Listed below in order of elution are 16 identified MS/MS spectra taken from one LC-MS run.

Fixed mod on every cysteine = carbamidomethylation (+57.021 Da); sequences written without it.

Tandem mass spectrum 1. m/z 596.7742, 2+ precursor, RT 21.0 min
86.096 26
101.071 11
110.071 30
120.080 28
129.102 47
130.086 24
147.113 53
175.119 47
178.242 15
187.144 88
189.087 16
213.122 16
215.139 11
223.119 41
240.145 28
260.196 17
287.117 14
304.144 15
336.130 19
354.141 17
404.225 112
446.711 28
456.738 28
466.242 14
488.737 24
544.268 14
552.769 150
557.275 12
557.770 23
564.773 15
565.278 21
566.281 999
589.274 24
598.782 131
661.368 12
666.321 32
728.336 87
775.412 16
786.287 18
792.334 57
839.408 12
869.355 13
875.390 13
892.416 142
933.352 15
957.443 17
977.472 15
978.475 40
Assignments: 86.096 immonium L/I | 110.071 immonium H | 120.080 immonium F | 129.102 y1-H2O | 130.086 y1-NH3 | 147.113 y1 | 189.087 a2 | 260.196 y2 | 336.130 b3-H2O | 354.141 b3 | 456.738 y8-CH4SO 2+ | 488.737 y8 2+ | 564.773 parent-CH4SO 2+ | 565.278 parent-CH4SO 2+ 13C | 661.368 y6-CH4SO | 775.412 y7-CH4SO | 786.287 b7 | 839.408 y7 | 869.355 b8-CH4SO | 933.352 b8
Proposed sequence: SEHNM[Oxidation]GNFIK
P(correct): 0.90

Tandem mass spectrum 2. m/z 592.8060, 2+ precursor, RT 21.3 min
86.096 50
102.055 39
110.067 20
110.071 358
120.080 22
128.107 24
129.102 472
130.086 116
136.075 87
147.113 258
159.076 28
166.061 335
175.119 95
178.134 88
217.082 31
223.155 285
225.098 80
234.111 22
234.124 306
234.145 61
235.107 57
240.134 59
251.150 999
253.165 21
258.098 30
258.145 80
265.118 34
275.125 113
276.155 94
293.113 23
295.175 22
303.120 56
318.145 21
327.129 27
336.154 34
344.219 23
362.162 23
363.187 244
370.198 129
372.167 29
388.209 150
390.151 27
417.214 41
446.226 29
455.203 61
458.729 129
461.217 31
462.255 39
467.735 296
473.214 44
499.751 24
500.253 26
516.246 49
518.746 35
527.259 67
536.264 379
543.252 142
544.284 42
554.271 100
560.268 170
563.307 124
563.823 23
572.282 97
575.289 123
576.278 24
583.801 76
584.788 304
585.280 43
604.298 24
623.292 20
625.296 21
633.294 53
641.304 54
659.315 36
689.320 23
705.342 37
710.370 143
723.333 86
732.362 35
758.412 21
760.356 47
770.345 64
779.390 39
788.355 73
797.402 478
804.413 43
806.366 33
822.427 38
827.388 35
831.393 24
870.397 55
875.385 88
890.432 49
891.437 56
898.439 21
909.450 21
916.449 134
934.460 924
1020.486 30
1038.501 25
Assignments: 86.096 immonium L/I | 102.055 immonium E | 110.071 immonium H | 120.080 immonium F | 129.102 y1-H2O | 130.086 y1-NH3 | 147.113 y1 | 217.082 int SE | 223.155 a2 | 225.098 int HS | 235.107 int SF | 251.150 b2 | 258.145 y2-H2O | 275.125 int HH | 276.155 y2 | 318.145 int SFT-H2O | 336.154 int SFT | 363.187 y3 | 370.198 b3-H2O | 372.167 int HSF | 388.209 b3 | 446.226 b8-H2O 2+ | 458.729 y8-H2O 2+ | 462.255 y4 | 467.735 y8 2+ | 473.214 int HSFT | 527.259 y9-H2O 2+ | 536.264 y9 2+ | 563.307 y5 | 583.801 parent-H2O 2+ | 604.298 b5-H2O | 705.342 b6-H2O | 710.370 y6 | 779.390 y7-H2O | 797.402 y7 | 804.413 b7-H2O | 822.427 b7 | 909.450 b8 | 916.449 y8-H2O | 934.460 y8 | 1020.486 b9-H2O | 1038.501 b9
Proposed sequence: LHHSFTVSEK
P(correct): 0.99

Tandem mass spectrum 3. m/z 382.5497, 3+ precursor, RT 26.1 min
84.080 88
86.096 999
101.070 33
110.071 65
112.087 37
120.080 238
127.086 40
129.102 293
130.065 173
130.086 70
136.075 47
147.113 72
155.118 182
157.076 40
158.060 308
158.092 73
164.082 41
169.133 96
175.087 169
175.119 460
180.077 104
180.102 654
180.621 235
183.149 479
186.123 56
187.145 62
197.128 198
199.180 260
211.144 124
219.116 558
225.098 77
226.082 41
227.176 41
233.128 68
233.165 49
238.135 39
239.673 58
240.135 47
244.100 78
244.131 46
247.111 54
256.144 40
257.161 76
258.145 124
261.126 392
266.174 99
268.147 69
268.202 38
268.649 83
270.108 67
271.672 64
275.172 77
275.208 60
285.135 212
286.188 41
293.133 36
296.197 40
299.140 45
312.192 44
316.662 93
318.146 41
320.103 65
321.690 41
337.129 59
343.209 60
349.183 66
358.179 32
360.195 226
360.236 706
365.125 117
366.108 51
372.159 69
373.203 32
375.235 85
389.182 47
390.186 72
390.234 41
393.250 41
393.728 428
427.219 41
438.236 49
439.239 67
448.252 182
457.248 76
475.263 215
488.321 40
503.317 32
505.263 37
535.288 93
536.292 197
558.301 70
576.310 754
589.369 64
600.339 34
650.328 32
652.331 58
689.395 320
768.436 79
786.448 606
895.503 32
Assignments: 84.080 immonium K-NH3 | 86.096 immonium L/I | 112.087 immonium R-NH3 | 158.092 y1-NH3 | 175.119 y1 | 180.621 y3 2+ | 183.149 int PI-CO | 186.123 int GK | 197.128 b2-CH4SO | 211.144 int PI | 219.116 int M[Oxidation]V-CO | 238.135 y4 2+ | 247.111 int M[Oxidation]V | 261.126 b2 | 286.188 y2-NH3 | 296.197 b3-CH4SO | 312.192 int PIT | 343.209 y3-NH3 | 360.195 b3 | 360.236 y3 | 393.250 b4-CH4SO | 393.728 y7 2+ | 427.219 int PITD | 439.239 b4-H2O | 457.248 b4 | 475.263 y4 | 558.301 y5-H2O | 576.310 y5 | 689.395 y6 | 768.436 y7-H2O | 786.448 y7
Proposed sequence: IM[Oxidation]VPITDGKR
P(correct): 0.99

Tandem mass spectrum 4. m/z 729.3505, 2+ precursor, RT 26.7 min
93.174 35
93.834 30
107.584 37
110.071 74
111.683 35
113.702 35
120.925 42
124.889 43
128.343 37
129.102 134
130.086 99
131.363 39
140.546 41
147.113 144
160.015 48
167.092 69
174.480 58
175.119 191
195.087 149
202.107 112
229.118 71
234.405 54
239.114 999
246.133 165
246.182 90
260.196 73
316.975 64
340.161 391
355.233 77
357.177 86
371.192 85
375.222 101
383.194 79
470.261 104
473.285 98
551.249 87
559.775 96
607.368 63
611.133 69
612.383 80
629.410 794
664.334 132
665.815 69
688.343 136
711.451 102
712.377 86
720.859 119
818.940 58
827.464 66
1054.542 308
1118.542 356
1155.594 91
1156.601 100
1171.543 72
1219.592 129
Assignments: 110.071 immonium H | 129.102 y1-H2O | 130.086 y1-NH3 | 147.113 y1 | 239.114 b2 | 340.161 b3 | 551.249 y5 | 559.775 y10 2+ | 664.334 y6 | 1054.542 y10-CH4SO | 1118.542 y10 | 1155.594 y11-CH4SO | 1156.601 y11-CH4SO 13C | 1219.592 y11
Proposed sequence: THTPEEVLGM[Oxidation]AEK
P(correct): 0.90

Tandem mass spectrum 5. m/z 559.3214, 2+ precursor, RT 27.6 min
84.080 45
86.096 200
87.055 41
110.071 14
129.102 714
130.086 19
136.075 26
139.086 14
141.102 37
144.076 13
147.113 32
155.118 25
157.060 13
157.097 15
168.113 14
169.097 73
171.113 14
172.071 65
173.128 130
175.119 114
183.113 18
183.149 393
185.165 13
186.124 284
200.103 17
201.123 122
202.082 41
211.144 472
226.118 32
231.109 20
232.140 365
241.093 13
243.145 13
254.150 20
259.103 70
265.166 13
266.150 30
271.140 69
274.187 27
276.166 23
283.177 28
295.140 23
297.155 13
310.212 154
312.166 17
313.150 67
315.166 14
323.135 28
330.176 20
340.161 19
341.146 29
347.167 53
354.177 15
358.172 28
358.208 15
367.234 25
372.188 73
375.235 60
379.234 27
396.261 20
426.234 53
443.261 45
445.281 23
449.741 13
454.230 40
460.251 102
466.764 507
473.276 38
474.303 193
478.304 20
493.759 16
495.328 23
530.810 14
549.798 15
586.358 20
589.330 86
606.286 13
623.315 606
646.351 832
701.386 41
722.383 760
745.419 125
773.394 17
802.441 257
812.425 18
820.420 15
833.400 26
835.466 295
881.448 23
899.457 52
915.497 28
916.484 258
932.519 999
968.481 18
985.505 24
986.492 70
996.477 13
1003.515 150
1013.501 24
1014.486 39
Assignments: 84.080 immonium K-NH3 | 86.096 immonium L/I | 136.075 immonium Y | 168.113 b2-H2O | 169.097 b2-NH3 | 175.119 y1 | 183.149 int PL-CO | 186.124 b2 | 211.144 int PL | 232.140 y2 | 265.166 b3-H2O | 266.150 b3-NH3 | 283.177 b3 | 310.212 int PLV | 347.167 y3 | 379.234 b4-NH3 | 396.261 b4 | 460.251 y4 | 466.764 y8 2+ | 473.276 int PLVY | 478.304 b5-NH3 | 495.328 b5 | 530.810 y9 2+ | 586.358 int PLVYL | 606.286 y5-NH3 | 623.315 y5 | 701.386 int PLVYLD | 722.383 y6 | 835.466 y7 | 915.497 y8-NH3 | 932.519 y8
Proposed sequence: GKPLVYLDGR
P(correct): 0.99
Probable co-eluting peptide: LSNGVGDVTVR, charge 2, m/z 558.80; its peaks: 201.123 b2 | 274.187 y2 | 315.166 b3 | 372.188 b4 | 375.235 y3 | 474.303 y4 | 589.330 y5 | 646.351 y6 | 745.419 y7 | 802.441 y8 | 916.484 y9 | 1003.515 y10

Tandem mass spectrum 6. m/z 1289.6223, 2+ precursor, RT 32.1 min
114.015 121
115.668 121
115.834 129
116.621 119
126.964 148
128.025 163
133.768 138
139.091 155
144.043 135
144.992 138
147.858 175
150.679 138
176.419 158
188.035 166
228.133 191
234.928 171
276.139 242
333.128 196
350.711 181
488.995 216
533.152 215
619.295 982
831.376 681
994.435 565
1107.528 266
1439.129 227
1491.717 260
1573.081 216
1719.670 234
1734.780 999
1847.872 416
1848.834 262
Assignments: 228.133 int VGA | 276.139 b2 | 619.295 y5 | 831.376 y7 | 994.435 y8 | 1107.528 y9 | 1491.717 y14 | 1734.780 y17 | 1847.872 y18
Proposed sequence: M[Oxidation]KEVGAVIGGEGNGGVIYPDSHYGR
P(correct): 0.90

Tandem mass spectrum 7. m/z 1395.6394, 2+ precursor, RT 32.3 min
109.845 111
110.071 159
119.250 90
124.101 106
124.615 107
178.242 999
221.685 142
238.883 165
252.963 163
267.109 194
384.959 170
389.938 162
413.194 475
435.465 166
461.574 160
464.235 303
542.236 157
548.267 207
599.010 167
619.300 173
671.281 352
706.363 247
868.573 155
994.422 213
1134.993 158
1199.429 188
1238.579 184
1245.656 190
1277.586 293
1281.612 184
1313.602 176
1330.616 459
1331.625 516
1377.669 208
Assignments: 110.071 immonium H | 413.194 b3 | 464.235 y4 | 542.236 b4 | 671.281 b5 | 706.363 y6 | 1238.579 b11-H2O | 1277.586 y11
Proposed sequence: FQHEELSSANLQEGQQEELETESK
P(correct): 0.90

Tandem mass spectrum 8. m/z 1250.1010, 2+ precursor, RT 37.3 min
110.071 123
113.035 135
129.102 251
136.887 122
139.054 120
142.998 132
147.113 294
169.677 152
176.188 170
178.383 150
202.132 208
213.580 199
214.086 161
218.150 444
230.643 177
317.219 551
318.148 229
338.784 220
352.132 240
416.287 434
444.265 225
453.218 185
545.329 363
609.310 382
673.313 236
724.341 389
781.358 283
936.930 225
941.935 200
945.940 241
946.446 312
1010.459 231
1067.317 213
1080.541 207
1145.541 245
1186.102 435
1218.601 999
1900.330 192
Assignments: 110.071 immonium H | 129.102 y1-H2O | 147.113 y1 | 218.150 y2 | 317.219 y3 | 318.148 int M[Oxidation]GL | 352.132 b3 | 416.287 y4 | 545.329 y5 | 609.310 b6-CH4SO | 673.313 b6 | 724.341 b7-CH4SO | 1080.541 b10-CH4SO
Proposed sequence: FM[Oxidation]GLAHDKDINYGM[Oxidation]LTDEVVAK
P(correct): 0.90

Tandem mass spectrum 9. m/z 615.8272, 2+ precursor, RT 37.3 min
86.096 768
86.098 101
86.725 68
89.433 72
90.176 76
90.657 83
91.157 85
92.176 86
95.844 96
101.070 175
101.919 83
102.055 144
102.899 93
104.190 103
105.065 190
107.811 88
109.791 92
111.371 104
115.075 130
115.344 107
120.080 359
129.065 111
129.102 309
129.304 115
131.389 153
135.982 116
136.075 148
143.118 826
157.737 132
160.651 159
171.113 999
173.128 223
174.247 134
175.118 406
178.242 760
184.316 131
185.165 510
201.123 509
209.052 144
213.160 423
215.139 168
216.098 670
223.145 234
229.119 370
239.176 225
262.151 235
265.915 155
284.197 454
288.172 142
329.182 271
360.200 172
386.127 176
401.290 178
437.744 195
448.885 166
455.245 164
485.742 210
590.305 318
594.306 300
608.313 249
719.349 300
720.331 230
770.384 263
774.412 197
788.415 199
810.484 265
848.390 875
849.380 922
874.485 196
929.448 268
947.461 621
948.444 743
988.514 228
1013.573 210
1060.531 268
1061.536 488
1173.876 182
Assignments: 86.096 immonium L/I | 101.070 immonium Q | 143.118 a2 | 171.113 b2 | 175.118 y1 | 284.197 b3 | 848.390 y7 | 929.448 y8-H2O | 947.461 y8
Proposed sequence: AVLVSPM[Oxidation]QVDR
P(correct): 0.90

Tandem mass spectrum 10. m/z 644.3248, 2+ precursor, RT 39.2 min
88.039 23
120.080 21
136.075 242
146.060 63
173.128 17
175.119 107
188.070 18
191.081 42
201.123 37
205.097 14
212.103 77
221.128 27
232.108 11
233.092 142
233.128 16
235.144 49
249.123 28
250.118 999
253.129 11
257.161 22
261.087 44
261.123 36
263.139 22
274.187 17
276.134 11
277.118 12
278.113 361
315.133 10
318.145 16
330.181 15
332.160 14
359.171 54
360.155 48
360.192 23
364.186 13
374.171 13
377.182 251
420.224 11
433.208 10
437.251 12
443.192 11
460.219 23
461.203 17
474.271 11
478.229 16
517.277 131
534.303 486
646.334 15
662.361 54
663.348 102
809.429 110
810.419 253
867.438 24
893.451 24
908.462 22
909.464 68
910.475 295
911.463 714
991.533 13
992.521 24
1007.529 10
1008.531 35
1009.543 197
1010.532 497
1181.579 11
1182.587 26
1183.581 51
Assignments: 120.080 immonium F | 136.075 immonium Y | 173.128 int VT-CO | 175.119 y1 | 201.123 int VT | 221.128 int TF-CO | 233.128 int PY-CO | 235.144 int YV-CO | 249.123 int TF | 250.118 a2 | 257.161 y2-NH3 | 261.087 b2-NH3 | 261.123 int PY | 263.139 int YV | 274.187 y2 | 277.118 int FE | 278.113 b2 | 359.171 b3-H2O | 360.155 b3-NH3 | 360.192 int PYV | 364.186 int YVT | 374.171 int FEP | 377.182 b3 | 420.224 y3-NH3 | 437.251 y3 | 460.219 b4-H2O | 461.203 b4-NH3 | 478.229 b4 | 517.277 y4-NH3 | 534.303 y4 | 663.348 y5 | 810.419 y6 | 893.451 y7-H2O | 911.463 y7 | 992.521 y8-H2O | 1010.532 y8
Proposed sequence: NYVTFEPYVR
P(correct): 0.99

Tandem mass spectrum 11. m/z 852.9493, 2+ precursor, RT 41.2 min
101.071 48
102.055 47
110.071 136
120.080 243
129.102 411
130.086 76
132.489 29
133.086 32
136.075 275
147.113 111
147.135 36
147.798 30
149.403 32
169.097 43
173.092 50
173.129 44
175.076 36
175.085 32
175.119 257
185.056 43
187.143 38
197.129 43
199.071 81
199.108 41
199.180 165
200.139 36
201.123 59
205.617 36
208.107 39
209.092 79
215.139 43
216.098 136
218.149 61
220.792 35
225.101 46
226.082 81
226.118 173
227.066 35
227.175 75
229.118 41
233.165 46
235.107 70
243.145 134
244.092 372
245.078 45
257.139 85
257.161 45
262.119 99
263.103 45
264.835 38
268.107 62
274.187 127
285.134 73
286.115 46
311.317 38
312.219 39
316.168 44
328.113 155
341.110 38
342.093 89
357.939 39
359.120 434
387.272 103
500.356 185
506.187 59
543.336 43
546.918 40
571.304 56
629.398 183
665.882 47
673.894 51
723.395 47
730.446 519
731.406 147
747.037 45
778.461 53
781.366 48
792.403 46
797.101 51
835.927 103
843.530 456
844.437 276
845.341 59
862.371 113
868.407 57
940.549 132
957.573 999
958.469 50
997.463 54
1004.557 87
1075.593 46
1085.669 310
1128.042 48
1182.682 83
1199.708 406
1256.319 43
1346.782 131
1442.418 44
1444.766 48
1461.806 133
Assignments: 102.055 immonium E | 120.080 immonium F | 175.119 y1 | 187.143 int IT-CO | 197.129 int IT-H2O | 199.180 int LI-CO | 215.139 int IT | 216.098 a2 | 226.082 b2-H2O | 227.066 b2-NH3 | 227.175 int LI | 235.107 int DF-CO | 243.145 int NK | 244.092 b2 | 245.078 int ED | 257.161 y2-NH3 | 262.119 int FN | 263.103 int DF | 274.187 y2 | 341.110 b3-H2O | 342.093 b3-NH3 | 359.120 b3 | 387.272 y3 | 500.356 y4 | 506.187 b4 | 543.336 y9 2+ | 629.398 y5 | 673.894 y11 2+ | 730.446 y6 | 731.406 y12 2+ | 843.530 y7 | 844.437 parent-NH3 2+ | 845.341 b7-NH3 | 862.371 b7 | 940.549 y8-NH3 | 957.573 y8 | 1085.669 y9 | 1182.682 y10-NH3 | 1199.708 y10 | 1346.782 y11 | 1461.806 y12
Proposed sequence: NEDFNKNITELIVR
P(correct): 0.99

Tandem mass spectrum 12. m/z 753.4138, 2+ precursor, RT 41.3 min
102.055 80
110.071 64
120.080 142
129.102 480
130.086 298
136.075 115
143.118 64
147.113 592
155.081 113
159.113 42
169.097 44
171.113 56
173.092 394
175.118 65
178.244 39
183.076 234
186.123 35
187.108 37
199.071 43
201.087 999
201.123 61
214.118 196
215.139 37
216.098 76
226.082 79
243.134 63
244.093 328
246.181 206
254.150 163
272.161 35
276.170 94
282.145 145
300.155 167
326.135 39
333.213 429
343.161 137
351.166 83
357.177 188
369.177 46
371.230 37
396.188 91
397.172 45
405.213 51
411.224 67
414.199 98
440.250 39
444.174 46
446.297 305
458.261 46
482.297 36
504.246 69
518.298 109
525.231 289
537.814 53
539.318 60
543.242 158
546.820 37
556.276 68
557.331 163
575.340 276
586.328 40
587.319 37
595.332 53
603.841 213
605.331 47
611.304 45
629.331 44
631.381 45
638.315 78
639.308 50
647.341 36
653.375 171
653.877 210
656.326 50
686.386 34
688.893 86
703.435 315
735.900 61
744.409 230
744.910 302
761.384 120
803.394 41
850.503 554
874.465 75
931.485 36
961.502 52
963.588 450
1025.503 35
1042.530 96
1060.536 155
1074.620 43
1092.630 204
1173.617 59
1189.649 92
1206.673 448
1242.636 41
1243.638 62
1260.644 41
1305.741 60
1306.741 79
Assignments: 102.055 a1 | 120.080 immonium F | 129.102 y1-H2O | 130.086 y1-NH3 | 143.118 int AV-CO | 147.113 y1 | 159.113 int SV-CO | 169.097 int SV-H2O | 171.113 int AV | 173.092 a2 | 183.076 b2-H2O | 186.123 int VN-CO | 187.108 int SV | 201.087 b2 | 201.123 int IS | 214.118 int VN | 215.139 int EL-CO | 216.098 int NE-CO | 226.082 int NE-H2O | 243.134 int EL | 244.093 int NE | 246.181 y2 | 272.161 a3 | 276.170 int FK | 282.145 b3-H2O | 300.155 b3 | 333.213 y3 | 343.161 int VNE | 357.177 int NEL | 371.230 int KEI | 396.188 b4-H2O | 397.172 b4-NH3 | 405.213 int FKE | 414.199 b4 | 446.297 y4 | 458.261 int KEIS | 482.297 y8 2+ | 504.246 int NELF | 518.298 int ELFK | 525.231 b5-H2O | 537.814 y9-H2O 2+ | 543.242 b5 | 546.820 y9 2+ | 557.331 y5-H2O | 575.340 y5 | 595.332 y10-NH3 2+ | 603.841 y10 2+ | 638.315 b6-H2O | 653.375 y11 2+ | 653.877 y11 2+ 13C | 656.326 b6 | 688.893 y12 2+ | 703.435 y6 | 744.409 parent-H2O 2+ | 744.910 parent-H2O 2+ 13C | 803.394 b7 | 850.503 y7 | 931.485 b8 | 963.588 y8 | 1042.530 b9-H2O | 1060.536 b9 | 1074.620 y9-H2O | 1092.630 y9 | 1173.617 b10 | 1189.649 y10-NH3 | 1206.673 y10 | 1242.636 b11-H2O | 1243.638 b11-H2O 13C | 1260.644 b11 | 1305.741 y11 | 1306.741 y11 13C
Proposed sequence: EAVNELFKEISVK
P(correct): 0.99

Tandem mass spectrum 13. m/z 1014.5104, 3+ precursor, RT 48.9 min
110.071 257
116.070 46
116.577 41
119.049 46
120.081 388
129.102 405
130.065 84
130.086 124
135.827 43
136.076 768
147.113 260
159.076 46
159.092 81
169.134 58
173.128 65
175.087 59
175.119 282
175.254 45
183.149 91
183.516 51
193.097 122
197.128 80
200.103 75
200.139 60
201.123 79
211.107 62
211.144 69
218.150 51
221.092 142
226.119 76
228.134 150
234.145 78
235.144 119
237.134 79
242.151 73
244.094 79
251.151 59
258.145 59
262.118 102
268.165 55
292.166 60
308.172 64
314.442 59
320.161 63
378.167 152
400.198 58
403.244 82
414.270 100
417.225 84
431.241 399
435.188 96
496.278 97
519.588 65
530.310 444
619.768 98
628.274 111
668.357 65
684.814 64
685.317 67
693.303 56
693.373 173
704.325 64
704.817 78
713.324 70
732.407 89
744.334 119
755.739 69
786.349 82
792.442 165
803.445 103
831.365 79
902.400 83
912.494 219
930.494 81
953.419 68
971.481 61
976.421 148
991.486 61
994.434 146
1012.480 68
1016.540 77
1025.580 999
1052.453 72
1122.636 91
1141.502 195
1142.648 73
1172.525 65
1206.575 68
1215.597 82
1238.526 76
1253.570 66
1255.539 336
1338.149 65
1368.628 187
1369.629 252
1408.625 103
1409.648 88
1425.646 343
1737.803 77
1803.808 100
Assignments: 110.071 immonium H | 120.081 immonium F | 129.102 y1-H2O | 130.086 y1-NH3 | 136.076 immonium Y | 147.113 y1 | 234.145 y2 | 258.145 int GTV | 308.172 int AHV | 320.161 int GYV | 378.167 int YVD | 400.198 int HVY | 435.188 int GYVD | 619.768 b11-NH3 2+ | 628.274 b11 2+ | 684.814 b12 2+ | 685.317 b12 2+ 13C | 704.325 b13-H2O 2+ | 704.817 b13-NH3 2+ | 713.324 b13 2+ | 744.334 b7 | 786.349 b14-NH3 2+ | 831.365 b8 | 976.421 b9-H2O | 994.434 b9 | 1141.502 b10 | 1238.526 b11-NH3 | 1255.539 b11 | 1368.628 b12 | 1369.629 b12 13C | 1408.625 b13-NH3 | 1425.646 b13
Proposed sequence: SGTVFHDSYFNLGYVDVPLLAHVYISK
P(correct): 0.90

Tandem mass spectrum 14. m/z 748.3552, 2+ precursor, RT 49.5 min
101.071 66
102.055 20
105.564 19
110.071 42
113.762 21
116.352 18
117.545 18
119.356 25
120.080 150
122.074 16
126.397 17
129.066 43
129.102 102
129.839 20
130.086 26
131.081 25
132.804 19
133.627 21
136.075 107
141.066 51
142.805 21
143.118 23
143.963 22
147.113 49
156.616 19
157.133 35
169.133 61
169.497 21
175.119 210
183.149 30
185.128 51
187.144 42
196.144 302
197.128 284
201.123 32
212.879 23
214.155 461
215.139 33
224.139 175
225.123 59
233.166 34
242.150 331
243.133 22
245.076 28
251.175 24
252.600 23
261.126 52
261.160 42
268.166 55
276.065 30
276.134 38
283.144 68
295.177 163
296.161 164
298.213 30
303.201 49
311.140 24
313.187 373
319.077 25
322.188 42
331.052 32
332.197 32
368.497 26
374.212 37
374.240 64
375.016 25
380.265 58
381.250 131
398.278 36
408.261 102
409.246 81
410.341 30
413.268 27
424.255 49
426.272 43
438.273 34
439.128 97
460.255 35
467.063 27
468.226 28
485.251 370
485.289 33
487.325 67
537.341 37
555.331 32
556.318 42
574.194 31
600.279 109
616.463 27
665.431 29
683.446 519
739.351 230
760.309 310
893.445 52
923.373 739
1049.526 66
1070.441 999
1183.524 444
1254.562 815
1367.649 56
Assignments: 101.071 a1 | 120.080 immonium F | 136.075 immonium Y | 157.133 int LA-CO | 175.119 y1 | 185.128 int LA | 214.155 a2 | 224.139 b2-H2O | 225.123 b2-NH3 | 233.166 int LF-CO | 242.150 b2 | 261.160 int LF | 276.065 int CD | 283.144 int FY-CO | 295.177 b3-H2O | 296.161 b3-NH3 | 298.213 int LAL | 311.140 int FY | 313.187 b3 | 322.188 y2 | 332.197 int ALF | 398.278 a4 | 408.261 b4-H2O | 409.246 b4-NH3 | 426.272 b4 | 439.128 int YCD | 468.226 y3-NH3 | 485.251 y3 | 555.331 b5-H2O | 556.318 b5-NH3 | 600.279 y4 | 739.351 parent-H2O 2+ | 760.309 y5 | 923.373 y6 | 1070.441 y7 | 1183.524 y8 | 1254.562 y9 | 1367.649 y10
Proposed sequence: QLALFYCDYFR
P(correct): 0.99

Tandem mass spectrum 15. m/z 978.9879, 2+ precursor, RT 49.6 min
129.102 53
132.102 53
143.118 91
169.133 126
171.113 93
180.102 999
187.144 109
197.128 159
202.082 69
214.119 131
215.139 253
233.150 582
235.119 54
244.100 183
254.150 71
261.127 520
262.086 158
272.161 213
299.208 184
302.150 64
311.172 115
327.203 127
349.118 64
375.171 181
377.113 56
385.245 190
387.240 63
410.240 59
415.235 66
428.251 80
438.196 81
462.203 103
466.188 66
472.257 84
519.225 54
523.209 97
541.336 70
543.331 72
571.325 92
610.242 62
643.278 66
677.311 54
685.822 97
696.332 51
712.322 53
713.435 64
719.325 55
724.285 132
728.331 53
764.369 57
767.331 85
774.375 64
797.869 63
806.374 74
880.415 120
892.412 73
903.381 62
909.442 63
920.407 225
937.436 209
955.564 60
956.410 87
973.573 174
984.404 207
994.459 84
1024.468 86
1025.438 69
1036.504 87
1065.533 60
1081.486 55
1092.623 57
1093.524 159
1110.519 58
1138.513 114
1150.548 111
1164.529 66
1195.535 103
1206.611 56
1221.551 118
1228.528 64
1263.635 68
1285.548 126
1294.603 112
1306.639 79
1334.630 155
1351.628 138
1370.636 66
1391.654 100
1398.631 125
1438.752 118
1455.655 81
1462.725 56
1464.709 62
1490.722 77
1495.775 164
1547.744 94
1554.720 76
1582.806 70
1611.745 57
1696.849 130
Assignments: 132.102 y1 | 197.128 b2-CH4SO | 214.119 int GVG | 215.139 y2-H2O | 233.150 y2 | 254.150 int GLT-H2O | 261.127 b2 | 272.161 int GLT | 302.150 int PFG | 311.172 b3-CH4SO | 327.203 int GIGV | 349.118 int M[Oxidation]NS | 375.171 b3 | 385.245 y4-H2O | 415.235 int PFGI | 462.203 b4 | 466.188 int PACH | 472.257 int PFGIG | 519.225 b5 | 541.336 y6-H2O | 571.325 int PFGIGV | 643.278 b12 2+ | 719.325 b14-H2O 2+ | 728.331 b14 2+ | 797.869 b16-NH3 2+ | 806.374 b16 2+ | 920.407 b9-CH4SO | 955.564 y10-H2O | 956.410 a9 | 973.573 y10 | 984.404 b9 | 1092.623 y11-H2O | 1164.529 b11-CH4SO | 1221.551 b12-CH4SO | 1228.528 b11 | 1285.548 b12 | 1334.630 b13-CH4SO | 1370.636 a13 | 1391.654 b14-CH4SO | 1398.631 b13 | 1438.752 y14 | 1455.655 b14 | 1490.722 b15-CH4SO | 1495.775 y15 | 1547.744 b16-CH4SO | 1554.720 b15 | 1582.806 y16 | 1611.745 b16 | 1696.849 y17
Proposed sequence: LM[Oxidation]NSGPACHPFGIGVGLTL
P(correct): 0.99

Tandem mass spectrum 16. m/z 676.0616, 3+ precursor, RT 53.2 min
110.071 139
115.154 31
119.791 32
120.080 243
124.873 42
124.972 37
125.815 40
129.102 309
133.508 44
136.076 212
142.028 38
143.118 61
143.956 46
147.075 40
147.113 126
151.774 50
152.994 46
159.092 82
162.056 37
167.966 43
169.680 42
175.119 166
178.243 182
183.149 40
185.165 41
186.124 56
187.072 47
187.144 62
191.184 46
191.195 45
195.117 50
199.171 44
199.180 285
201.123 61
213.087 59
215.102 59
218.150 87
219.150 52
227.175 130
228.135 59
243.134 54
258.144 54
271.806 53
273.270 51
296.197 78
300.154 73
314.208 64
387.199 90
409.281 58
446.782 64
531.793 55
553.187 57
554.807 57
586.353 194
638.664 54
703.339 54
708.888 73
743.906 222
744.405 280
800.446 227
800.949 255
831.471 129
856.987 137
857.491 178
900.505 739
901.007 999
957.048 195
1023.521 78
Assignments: 120.080 immonium F | 175.119 y1 | 199.180 a2 | 227.175 b2 | 296.197 b3-H2O | 300.154 int EVA | 314.208 b3 | 409.281 b4-H2O | 586.353 y10 2+ | 743.906 y13 2+ | 744.405 y13 2+ 13C | 800.446 y14 2+ | 800.949 y14 2+ 13C | 831.471 y7 | 856.987 y15 2+ | 857.491 y15 2+ 13C | 900.505 y16 2+ | 901.007 y16 2+ 13C | 957.048 y17 2+
Proposed sequence: ILSLIAEDARIPFLEVAR
P(correct): 0.90

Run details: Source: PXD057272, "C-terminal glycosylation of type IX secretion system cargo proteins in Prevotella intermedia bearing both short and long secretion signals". The specimen is from Prevotella intermedia ATCC 25611 = DSM 20706. The digesting enzyme was trypsin. Instrument: Orbitrap Fusion Lumos.